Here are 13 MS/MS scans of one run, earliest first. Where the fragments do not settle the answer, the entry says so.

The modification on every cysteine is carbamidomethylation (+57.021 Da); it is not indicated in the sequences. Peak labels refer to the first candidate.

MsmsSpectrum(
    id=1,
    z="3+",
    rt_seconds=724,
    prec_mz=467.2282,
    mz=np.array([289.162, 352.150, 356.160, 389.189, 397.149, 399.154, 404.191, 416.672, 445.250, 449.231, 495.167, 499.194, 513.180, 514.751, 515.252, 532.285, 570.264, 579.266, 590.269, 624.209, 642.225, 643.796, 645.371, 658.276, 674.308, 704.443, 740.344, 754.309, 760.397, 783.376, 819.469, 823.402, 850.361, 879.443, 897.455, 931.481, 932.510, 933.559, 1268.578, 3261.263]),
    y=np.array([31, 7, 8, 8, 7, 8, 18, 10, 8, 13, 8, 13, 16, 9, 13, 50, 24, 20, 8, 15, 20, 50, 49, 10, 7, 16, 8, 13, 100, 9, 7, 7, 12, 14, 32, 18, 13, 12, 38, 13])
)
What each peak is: [(289.162, "y2 +NR"), (404.191, "y3 +D"), (532.285, "y4 +K"), (645.371, "y5 +L"), (760.397, "y6 +D"), (897.455, "y7 +H"), (449.231, "y7²⁺"), (514.751, "y8²⁺ +M"), (643.796, "y10²⁺ +EE"), (879.443, "y7-H2O"), (570.264, "y9-H2O²⁺"), (1268.578, "y10-H2O"), (513.180, "int EMHD")]
Candidate sequences: {"IEEMHDLKDNR": "very strong"}
Theoretical neutral mass: 1398.6562 Da; Backbone bonds with an ion: 8 of 10; Observed mass: 1398.663 Da

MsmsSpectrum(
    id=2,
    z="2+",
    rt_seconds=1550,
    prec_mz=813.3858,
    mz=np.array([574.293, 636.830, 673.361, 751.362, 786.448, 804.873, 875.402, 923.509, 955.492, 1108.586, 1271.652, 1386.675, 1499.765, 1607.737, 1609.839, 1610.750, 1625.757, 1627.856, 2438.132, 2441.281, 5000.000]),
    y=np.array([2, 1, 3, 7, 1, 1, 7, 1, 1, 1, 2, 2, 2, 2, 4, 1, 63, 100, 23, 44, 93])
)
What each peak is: [(751.362, "y6"), (875.402, "b8"), (804.873, "precursor-NH3²⁺"), (1625.757, "precursor")]
Candidate sequences: {"RFEANAADPNEYTK": "weak"}
Observed mass: 1624.757 Da

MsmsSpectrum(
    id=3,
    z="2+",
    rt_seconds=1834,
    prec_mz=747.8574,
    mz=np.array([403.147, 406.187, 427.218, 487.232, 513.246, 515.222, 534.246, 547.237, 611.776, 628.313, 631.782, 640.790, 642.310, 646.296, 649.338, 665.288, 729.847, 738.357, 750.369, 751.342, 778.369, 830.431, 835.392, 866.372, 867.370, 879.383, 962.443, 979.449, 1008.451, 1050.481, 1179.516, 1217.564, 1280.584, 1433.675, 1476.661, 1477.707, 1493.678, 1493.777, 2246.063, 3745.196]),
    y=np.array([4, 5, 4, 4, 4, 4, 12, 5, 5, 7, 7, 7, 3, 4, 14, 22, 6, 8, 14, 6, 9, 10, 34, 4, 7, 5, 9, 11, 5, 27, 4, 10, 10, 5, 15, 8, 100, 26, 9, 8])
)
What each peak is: [(406.187, "y3 +CAR"), (534.246, "y4 +Q"), (665.288, "y5 +M"), (778.369, "y6 +L"), (835.392, "y7 +G"), (1050.481, "y9 +SQ"), (1179.516, "y10 +E"), (1280.584, "y11 +T"), (640.790, "y11²⁺"), (830.431, "b8"), (631.782, "y11-H2O²⁺"), (427.218, "b4-H2O"), (642.310, "b6-H2O")]
Candidate sequences: {"ITTESQGLMQCAR": "very strong"}
Theoretical neutral mass: 1493.6966 Da; Backbone bonds with an ion: 8 of 12; Observed mass: 1493.700 Da
Likely interfering peptide: EFTHIDSVETCR (2+, m/z 747.34): b4 515.222, b5 628.313, y6 751.342, y7 866.372, y8 979.449, y10 1217.564

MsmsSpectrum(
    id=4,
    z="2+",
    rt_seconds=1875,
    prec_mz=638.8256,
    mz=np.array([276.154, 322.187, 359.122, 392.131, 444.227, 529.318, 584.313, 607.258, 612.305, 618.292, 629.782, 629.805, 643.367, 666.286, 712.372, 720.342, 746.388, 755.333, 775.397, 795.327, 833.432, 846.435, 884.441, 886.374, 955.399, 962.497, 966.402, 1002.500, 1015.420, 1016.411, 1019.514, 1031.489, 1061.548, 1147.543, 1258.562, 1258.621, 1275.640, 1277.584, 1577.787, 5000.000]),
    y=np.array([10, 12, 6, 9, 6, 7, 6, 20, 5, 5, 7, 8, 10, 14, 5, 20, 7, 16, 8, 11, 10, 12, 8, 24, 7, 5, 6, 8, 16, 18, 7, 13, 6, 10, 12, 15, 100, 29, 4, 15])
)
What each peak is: [(276.154, "y2 +EK"), (607.258, "y5 +SDE"), (720.342, "y6 +L"), (833.432, "y7 +I"), (1019.514, "y8 +W"), (444.227, "b3 +KEW")]
Candidate sequences: {"KEWILSDEEK": "strong"}
Theoretical neutral mass: 1275.6347 Da; Backbone bonds with an ion: 5 of 9; Observed mass: 1275.637 Da

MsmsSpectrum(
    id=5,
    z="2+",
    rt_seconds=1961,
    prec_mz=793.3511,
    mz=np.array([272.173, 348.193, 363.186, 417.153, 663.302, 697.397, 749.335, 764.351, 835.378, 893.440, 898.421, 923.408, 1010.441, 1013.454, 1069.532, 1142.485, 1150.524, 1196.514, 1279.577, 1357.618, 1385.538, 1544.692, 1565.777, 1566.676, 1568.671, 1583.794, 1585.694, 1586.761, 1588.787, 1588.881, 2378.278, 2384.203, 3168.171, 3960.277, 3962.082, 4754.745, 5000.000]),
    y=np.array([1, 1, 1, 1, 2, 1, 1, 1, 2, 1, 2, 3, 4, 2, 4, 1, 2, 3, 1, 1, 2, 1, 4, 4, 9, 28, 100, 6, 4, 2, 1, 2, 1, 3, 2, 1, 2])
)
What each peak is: [(363.186, "y3 +GMR"), (923.408, "y8"), (1010.441, "y9 +S"), (1196.514, "y10 +W"), (663.302, "b5"), (1585.694, "precursor")]
Candidate sequences: {"KTCWSSECLAGMR": "strong"}
Theoretical neutral mass: 1584.6847 Da; Backbone bonds with an ion: 4 of 12; Observed mass: 1584.688 Da

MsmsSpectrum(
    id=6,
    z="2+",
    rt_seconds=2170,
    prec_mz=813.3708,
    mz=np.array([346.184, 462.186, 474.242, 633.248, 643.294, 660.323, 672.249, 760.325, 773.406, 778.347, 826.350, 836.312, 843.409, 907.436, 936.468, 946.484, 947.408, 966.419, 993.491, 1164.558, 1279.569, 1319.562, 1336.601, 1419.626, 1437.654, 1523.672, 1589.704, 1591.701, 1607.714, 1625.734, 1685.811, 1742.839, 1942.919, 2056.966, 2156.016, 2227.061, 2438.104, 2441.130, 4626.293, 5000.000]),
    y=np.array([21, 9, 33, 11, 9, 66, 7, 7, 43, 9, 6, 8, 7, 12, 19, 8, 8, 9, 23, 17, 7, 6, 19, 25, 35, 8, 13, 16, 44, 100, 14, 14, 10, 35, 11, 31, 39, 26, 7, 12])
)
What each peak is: [(346.184, "y3 +GNR"), (474.242, "y4 +Q"), (660.323, "y5 +W"), (773.406, "y6 +L"), (936.468, "y7 +Y"), (993.491, "y8 +G"), (1164.558, "y10 +GN"), (1336.601, "y12 +GD"), (1437.654, "y13 +T"), (462.186, "b5"), (633.248, "b7 +GN"), (966.419, "b10 +GYL"), (643.294, "y5-NH3"), (836.312, "b9-NH3"), (1319.562, "b13-H2O"), (1625.734, "precursor")]
Candidate sequences: {"TSTGDGNGYLWQGNR": "very strong"}
Theoretical neutral mass: 1624.7230 Da; Backbone bonds with an ion: 9 of 14; Observed mass: 1624.727 Da

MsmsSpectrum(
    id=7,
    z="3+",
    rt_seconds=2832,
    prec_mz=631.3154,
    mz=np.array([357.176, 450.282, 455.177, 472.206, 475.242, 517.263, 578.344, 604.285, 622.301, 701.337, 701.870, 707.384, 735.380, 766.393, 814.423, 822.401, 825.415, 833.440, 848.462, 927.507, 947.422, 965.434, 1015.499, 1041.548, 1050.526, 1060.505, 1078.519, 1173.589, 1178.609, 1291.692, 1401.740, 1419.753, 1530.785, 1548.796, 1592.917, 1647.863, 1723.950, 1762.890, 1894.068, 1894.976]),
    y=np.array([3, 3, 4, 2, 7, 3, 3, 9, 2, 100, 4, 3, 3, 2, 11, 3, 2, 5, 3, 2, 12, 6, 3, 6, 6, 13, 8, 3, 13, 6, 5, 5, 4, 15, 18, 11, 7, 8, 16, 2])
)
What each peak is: [(475.242, "y3 +YHR"), (604.285, "y4 +E"), (701.337, "y5 +P"), (814.423, "y6 +L"), (927.507, "y7 +I"), (1041.548, "y8 +N"), (1178.609, "y9 +H"), (1291.692, "y10 +I"), (1419.753, "y11 +Q"), (1548.796, "y12 +E"), (1647.863, "y13 +V"), (1762.890, "y14 +D"), (965.434, "b8"), (1078.519, "b9 +I"), (1401.740, "y11-H2O"), (701.870, "y11-NH3²⁺"), (1530.785, "y12-H2O"), (766.393, "y12-NH3²⁺"), (455.177, "b4-H2O"), (947.422, "b8-H2O"), (1060.505, "b9-H2O"), (1173.589, "b10-H2O"), (1050.526, "a9"), (357.176, "int VEQ"), (472.206, "int DVEQ")]
Candidate sequences: {"EDVEQIHNILPEYHR": "very strong"}
Theoretical neutral mass: 1890.9224 Da; Backbone bonds with an ion: 12 of 14; Observed mass: 1890.924 Da

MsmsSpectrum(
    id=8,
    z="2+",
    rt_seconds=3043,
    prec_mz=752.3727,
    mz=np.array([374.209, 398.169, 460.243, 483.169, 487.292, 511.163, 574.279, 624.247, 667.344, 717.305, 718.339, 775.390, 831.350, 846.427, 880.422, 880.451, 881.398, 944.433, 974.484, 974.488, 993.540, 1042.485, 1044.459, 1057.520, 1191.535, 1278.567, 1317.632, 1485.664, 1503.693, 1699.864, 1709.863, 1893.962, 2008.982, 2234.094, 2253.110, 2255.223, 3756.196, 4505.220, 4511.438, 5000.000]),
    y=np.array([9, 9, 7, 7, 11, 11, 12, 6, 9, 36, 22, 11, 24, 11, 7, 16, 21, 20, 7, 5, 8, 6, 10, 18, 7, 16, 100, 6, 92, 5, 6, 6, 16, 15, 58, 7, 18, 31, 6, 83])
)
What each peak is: [(717.305, "y6"), (831.350, "y7 +N"), (944.433, "y8 +L"), (1057.520, "y9 +L"), (1317.632, "y11 +PY"), (374.209, "int PYL"), (487.292, "int PYLL")]
Candidate sequences: {"SVPYLLNPDNDEK": "strong"}
Theoretical neutral mass: 1502.7253 Da; Backbone bonds with an ion: 5 of 12; Observed mass: 1502.731 Da

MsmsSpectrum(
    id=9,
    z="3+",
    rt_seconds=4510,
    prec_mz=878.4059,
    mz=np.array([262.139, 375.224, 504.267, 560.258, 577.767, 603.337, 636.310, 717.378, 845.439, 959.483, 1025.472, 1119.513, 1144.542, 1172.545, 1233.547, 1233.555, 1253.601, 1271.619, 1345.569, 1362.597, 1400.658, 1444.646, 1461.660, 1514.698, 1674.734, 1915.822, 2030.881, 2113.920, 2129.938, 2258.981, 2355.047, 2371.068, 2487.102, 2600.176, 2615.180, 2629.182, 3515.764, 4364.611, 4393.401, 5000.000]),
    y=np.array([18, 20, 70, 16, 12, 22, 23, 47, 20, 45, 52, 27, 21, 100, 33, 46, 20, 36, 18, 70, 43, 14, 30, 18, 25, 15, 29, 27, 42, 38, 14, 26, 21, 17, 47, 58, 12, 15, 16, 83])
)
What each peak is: [(262.139, "y2 +DK"), (375.224, "y3 +I"), (504.267, "y4 +E"), (603.337, "y5 +V"), (717.378, "y6 +N"), (845.439, "y7 +Q"), (959.483, "y8 +N"), (1119.513, "y9 +C"), (560.258, "y9²⁺"), (1233.555, "y10 +N"), (1362.597, "y11 +E"), (1461.660, "y12 +V"), (1025.472, "b9"), (1172.545, "b10 +F"), (1271.619, "b11 +V"), (636.310, "b11²⁺"), (1400.658, "b12 +E"), (1514.698, "b13 +N"), (1674.734, "b14 +C"), (2030.881, "b17 +NQN"), (2129.938, "b18 +V"), (2258.981, "b19 +E"), (2487.102, "b21 +ID"), (1345.569, "y11-NH3"), (1444.646, "y12-NH3"), (577.767, "b10-H2O²⁺"), (1253.601, "b11-H2O"), (2355.047, "b20-NH3")]
Candidate sequences: {"KPATAM[Oxidation]FDFFVENCNQNVEIDK": "very strong"}
Theoretical neutral mass: 2632.1938 Da; Backbone bonds with an ion: 13 of 21; Observed mass: 2632.196 Da

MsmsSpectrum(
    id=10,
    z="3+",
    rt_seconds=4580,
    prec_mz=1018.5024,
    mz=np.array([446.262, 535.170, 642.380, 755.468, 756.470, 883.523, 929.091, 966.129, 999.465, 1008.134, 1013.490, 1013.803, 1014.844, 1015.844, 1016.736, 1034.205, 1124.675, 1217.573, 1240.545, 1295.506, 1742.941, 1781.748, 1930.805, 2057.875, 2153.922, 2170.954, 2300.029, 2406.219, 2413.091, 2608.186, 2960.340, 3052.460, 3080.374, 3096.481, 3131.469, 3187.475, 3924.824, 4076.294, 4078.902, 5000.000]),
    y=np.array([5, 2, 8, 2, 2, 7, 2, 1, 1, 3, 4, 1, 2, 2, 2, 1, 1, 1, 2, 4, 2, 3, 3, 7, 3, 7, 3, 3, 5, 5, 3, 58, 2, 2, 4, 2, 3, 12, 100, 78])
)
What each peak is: [(446.262, "y4"), (642.380, "y6 +PV"), (755.468, "y7 +L"), (883.523, "y8 +Q"), (1124.675, "y10 +QI"), (2406.219, "y21"), (535.170, "b4"), (2057.875, "b17"), (2170.954, "b18 +I"), (2608.186, "b22"), (1295.506, "b11-NH3"), (2153.922, "b18-NH3")]
Candidate sequences: {"CDQMILEHNNGPIDYEQIQLPVPTTK": "strong"}
Theoretical neutral mass: 3052.4634 Da; Backbone bonds with an ion: 8 of 25; Observed mass: 3052.485 Da

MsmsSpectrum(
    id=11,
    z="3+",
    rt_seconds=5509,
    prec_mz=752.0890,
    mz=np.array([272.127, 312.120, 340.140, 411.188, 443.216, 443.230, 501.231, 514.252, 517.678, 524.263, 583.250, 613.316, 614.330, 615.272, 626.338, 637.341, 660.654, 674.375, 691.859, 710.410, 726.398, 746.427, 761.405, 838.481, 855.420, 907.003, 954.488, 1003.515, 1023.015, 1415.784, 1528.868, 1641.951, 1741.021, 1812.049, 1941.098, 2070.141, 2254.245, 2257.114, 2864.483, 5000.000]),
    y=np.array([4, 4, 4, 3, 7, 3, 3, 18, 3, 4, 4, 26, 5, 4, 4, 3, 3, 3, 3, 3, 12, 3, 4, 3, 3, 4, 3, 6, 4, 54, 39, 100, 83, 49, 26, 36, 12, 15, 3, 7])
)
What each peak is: [(1415.784, "y12"), (1528.868, "y13 +L"), (1641.951, "y14 +I"), (1741.021, "y15 +V"), (1812.049, "y16 +A"), (1941.098, "y17 +E"), (2070.141, "y18 +E"), (443.216, "b4"), (514.252, "b5 +A"), (613.316, "b6 +V"), (726.398, "b7 +I")]
Candidate sequences: {"ALEEAVILPVLRPEMFTGLR": "strong"}
Theoretical neutral mass: 2253.2555 Da; Backbone bonds with an ion: 7 of 19; Observed mass: 2253.245 Da

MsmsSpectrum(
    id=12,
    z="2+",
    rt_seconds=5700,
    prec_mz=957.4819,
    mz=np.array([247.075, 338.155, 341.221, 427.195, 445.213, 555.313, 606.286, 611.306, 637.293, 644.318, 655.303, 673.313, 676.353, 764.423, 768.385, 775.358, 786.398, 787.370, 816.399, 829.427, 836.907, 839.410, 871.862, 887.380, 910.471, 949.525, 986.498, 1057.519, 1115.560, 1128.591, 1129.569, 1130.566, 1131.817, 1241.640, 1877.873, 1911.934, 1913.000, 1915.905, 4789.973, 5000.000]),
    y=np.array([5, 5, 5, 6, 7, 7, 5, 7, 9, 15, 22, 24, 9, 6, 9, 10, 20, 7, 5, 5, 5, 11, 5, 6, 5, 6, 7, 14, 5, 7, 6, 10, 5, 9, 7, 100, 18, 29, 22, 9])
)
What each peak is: [(676.353, "y6"), (839.410, "y7 +Y"), (1057.519, "y9 +FA"), (1241.640, "y11 +IA"), (673.313, "b8"), (786.398, "b9 +I"), (427.195, "b6-H2O"), (655.303, "b8-H2O"), (768.385, "b9-H2O"), (986.498, "b11-H2O")]
Candidate sequences: {"GTGSAADIIAFAYEEISAK": "strong"}
Theoretical neutral mass: 1912.9418 Da; Backbone bonds with an ion: 5 of 18; Observed mass: 1912.949 Da

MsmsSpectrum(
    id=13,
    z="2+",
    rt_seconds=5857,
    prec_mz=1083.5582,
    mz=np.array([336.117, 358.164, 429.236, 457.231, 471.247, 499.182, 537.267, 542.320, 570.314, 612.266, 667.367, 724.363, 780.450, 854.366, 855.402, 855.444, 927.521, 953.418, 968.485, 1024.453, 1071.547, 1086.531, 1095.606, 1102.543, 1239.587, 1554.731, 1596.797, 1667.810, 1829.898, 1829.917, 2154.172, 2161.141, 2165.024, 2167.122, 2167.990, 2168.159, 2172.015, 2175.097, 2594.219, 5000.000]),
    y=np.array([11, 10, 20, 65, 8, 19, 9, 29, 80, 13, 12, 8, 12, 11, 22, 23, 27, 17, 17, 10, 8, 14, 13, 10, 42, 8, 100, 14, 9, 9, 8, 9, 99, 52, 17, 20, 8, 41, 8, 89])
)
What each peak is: [(537.267, "y4"), (1239.587, "y10"), (1596.797, "y13 +PLF"), (855.444, "y14²⁺ +L"), (358.164, "b3 +IED"), (457.231, "b4 +V"), (570.314, "b5 +L"), (667.367, "b6 +P"), (780.450, "b7 +L"), (927.521, "b8 +F"), (429.236, "a4"), (542.320, "a5")]
Candidate sequences: {"IEDVLPLFPDFETIDQFK": "strong"}
Theoretical neutral mass: 2165.0932 Da; Backbone bonds with an ion: 7 of 17; Observed mass: 2165.102 Da

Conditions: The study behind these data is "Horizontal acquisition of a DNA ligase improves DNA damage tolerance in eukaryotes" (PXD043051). Sample species: Adineta vaga. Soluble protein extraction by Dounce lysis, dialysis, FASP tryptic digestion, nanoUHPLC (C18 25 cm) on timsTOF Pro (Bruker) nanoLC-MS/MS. The sample: material: whole animal soluble protein extract. enzyme=trypsin. Run on timsTOF Pro.